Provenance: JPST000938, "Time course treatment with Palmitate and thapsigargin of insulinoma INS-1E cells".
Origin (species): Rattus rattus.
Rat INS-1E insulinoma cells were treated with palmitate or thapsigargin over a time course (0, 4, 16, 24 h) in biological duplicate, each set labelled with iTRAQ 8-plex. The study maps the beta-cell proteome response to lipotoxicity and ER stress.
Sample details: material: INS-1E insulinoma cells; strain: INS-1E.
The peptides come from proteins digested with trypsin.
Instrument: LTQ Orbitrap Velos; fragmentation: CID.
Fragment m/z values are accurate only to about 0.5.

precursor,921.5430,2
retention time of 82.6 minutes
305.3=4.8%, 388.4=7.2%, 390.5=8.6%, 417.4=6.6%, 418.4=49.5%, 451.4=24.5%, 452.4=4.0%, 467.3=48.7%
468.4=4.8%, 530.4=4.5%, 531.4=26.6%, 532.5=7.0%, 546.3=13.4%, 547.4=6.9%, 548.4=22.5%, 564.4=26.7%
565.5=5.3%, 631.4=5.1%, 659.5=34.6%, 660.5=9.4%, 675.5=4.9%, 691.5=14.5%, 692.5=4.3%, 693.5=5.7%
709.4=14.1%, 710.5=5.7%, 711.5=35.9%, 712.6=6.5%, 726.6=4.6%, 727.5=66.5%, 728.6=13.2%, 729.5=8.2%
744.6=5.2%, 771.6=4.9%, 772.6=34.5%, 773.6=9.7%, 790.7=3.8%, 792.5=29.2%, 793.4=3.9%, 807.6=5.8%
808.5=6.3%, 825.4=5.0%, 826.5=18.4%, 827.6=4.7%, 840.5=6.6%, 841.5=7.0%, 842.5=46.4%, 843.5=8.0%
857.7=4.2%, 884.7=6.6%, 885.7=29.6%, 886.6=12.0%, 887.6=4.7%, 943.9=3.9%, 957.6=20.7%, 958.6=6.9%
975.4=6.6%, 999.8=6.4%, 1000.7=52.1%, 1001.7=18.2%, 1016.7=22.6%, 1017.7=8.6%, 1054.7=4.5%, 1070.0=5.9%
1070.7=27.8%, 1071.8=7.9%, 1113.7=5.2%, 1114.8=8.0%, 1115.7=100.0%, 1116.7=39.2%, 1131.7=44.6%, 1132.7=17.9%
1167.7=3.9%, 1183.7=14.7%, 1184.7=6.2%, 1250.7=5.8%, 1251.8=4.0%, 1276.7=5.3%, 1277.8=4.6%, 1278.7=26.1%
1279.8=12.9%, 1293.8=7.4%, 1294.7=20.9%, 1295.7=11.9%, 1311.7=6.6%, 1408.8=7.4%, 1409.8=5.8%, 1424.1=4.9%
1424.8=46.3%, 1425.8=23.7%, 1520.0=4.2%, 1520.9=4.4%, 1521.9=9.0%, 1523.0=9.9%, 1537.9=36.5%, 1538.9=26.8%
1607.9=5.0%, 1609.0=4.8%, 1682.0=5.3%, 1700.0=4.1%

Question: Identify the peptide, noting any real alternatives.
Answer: [iTRAQ8plex]-IIQLLDDYP[Oxidation]K[iTRAQ8plex], 0.85; something else, 0.15

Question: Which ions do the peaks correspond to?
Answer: 390.5 = a1, 418.4 = b1, 451.4 = y1, 452.4 = y1 isotope, 531.4 = b2, 532.5 = b2 isotope, 546.3 = y2-H2O, 564.4 = y2, 565.5 = y2 isotope, 659.5 = b3, 660.5 = b3 isotope, 709.4 = y3-H2O, 727.5 = y3, 728.6 = y3 isotope, 744.6 = a4, 772.6 = b4, 773.6 = b4 isotope, 825.4 = y4-NH3, 842.5 = y4, 843.5 = y4 isotope, 857.7 = a5, 885.7 = b5, 886.6 = b5 isotope, 957.6 = y5, 958.6 = y5 isotope, 1000.7 = b6, 1001.7 = b6 isotope, 1070.7 = y6, 1071.8 = y6 isotope, 1115.7 = b7, 1116.7 = b7 isotope, 1183.7 = y7, 1184.7 = y7 isotope, 1278.7 = b8, 1279.8 = b8 isotope, 1293.8 = y8-H2O, 1294.7 = y8-NH3, 1295.7 = y8-NH3 isotope, 1311.7 = y8, 1424.8 = y9, 1425.8 = y9 isotope

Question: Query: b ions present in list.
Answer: b1, b2, b3, b4, b5, b6, b7 and b8.

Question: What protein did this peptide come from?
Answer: Large ribosomal subunit protein uL10 (Rplp0, P19945, Rattus norvegicus), residues 17 to 26; number of other genes with the same peptide: 1.

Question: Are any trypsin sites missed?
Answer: None.